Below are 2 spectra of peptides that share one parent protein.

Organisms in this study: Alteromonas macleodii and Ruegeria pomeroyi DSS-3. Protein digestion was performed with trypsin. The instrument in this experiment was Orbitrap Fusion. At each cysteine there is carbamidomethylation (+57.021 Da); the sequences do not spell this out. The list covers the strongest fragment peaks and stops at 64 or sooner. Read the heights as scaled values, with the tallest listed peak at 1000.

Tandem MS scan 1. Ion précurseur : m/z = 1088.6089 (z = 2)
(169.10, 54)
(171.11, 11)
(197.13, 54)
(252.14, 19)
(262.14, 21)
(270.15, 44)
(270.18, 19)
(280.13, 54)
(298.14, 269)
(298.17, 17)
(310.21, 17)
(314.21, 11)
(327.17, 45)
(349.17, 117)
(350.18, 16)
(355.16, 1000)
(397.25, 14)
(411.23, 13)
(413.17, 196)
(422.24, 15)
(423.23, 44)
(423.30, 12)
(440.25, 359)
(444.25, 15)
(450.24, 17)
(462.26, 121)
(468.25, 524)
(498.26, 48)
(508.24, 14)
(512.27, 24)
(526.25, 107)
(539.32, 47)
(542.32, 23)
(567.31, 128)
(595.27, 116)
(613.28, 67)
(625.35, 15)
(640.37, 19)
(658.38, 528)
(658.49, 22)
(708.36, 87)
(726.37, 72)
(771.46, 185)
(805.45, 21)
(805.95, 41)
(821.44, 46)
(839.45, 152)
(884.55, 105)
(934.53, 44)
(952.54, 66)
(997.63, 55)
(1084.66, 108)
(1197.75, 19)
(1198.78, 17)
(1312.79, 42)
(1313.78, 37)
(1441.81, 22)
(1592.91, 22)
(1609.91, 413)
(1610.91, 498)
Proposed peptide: (-17.03)-QSVGLVPAEDLSLLLPVLSDK
Confidence: very high
Close rivals: none
Ions assigned: 169.10 int PA, 171.11 int GL, 197.13 int VP, 262.14 y2, 270.15 a3, 270.18 int VGL, 280.13 b3-H2O, 298.14 b3, 310.21 int LVP, 314.21 int LSL, 327.17 a4, 349.17 y3, 355.16 b4, 413.17 int PAED, 423.30 int LLPV, 440.25 a5, 444.25 y4-H2O, 450.24 b5-H2O, 462.26 y4, 468.25 b5, 512.27 int PVLSD, 526.25 int PAEDL, 539.32 a6, 567.31 b6, 613.28 int PAEDLS, 640.37 y6-H2O, 658.38 y6, 771.46 y7, 805.45 y15 2+, 805.95 y15 2+ isotope, 884.55 y8, 997.63 y9, 1084.66 y10, 1197.75 y11, 1441.81 y13, 1609.91 y15, 1610.91 y15 isotope

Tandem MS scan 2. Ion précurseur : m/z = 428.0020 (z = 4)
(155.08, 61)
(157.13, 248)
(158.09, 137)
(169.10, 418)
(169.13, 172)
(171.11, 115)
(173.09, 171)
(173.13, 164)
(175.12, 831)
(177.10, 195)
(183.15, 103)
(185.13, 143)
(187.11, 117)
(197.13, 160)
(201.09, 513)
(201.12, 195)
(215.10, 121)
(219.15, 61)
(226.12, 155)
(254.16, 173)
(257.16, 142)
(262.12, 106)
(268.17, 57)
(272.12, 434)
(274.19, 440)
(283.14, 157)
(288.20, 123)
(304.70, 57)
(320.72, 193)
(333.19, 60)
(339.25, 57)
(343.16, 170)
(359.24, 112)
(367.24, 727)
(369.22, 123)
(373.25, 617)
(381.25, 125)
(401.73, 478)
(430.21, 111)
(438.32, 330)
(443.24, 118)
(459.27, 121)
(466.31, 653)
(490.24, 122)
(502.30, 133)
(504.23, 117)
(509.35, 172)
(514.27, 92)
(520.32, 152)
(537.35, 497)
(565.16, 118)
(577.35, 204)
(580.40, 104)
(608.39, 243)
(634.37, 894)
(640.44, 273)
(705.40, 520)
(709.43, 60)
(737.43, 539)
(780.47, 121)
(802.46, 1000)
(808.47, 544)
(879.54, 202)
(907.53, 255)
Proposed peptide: RPLVAAEAVPAGGFVVR
Confidence: very high
Close rivals: none
Ions assigned: 158.09 y1-NH3, 169.10 int PA, 169.13 int VP-CO, 171.11 int VA, 173.09 int AE-CO, 175.12 y1, 197.13 int VP, 201.09 int AE, 226.12 int PAG, 254.16 b2, 257.16 y2-NH3, 262.12 int GGF, 268.17 int AVP, 272.12 int AAE, 274.19 y2, 283.14 int PAGG, 304.70 b6 2+, 339.25 a3, 343.16 int AAEA, 367.24 b3, 369.22 b7 2+, 373.25 y3, 381.25 int PLVA, 401.73 y8 2+, 430.21 int PAGGF, 438.32 a4, 466.31 b4, 509.35 a5, 520.32 y4, 537.35 b5, 577.35 y5, 608.39 b6, 634.37 y6, 705.40 y7, 709.43 a7, 737.43 b7, 780.47 a8, 802.46 y8, 808.47 b8, 879.54 a9, 907.53 b9

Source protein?
serine-type D-Ala-D-Ala carboxypeptidase (SPO2739, Q5LPW0, Ruegeria pomeroyi).

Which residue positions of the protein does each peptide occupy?
QSVGLVPAEDLSLLLPVLSDK (295-315), RPLVAAEAVPAGGFVVR (352-368).

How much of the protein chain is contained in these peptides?
Covered residues: 38/388 (10%).